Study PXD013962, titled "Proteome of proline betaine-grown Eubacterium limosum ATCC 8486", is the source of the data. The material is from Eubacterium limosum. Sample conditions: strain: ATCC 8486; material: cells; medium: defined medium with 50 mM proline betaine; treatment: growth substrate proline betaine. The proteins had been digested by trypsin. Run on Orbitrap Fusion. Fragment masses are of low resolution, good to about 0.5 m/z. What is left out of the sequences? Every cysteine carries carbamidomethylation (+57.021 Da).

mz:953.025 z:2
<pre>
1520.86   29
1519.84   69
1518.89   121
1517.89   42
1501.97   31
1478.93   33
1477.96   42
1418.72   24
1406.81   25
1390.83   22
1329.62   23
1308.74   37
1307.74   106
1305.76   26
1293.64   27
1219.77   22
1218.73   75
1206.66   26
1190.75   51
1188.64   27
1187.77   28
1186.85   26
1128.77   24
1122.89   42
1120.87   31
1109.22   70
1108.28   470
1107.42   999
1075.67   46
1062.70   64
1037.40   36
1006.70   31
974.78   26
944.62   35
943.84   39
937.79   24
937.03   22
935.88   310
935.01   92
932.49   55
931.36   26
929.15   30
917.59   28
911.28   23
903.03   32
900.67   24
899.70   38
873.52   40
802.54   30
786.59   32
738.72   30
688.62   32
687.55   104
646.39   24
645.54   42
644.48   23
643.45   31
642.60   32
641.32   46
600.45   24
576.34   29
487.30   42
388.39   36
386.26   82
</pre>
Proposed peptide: GQTLDSLQYLVSLVVNR
Match confidence: 0.90
Other contenders: none found
Calculated mass: 1904.0367 Da
Explained intensity: 13%
Cleavages seen: 7 of 16
Neutral mass: 1904.035 Da
Peak labels: y3 388.39, y5 600.45, y6 687.55, y7 786.59, y8 899.70, y9 1062.70, b11 1218.73, b12 1305.76, b13 1418.72, b14 1517.89, y6 M+1 688.62, y8 M+1 900.67, b11 M+1 1219.77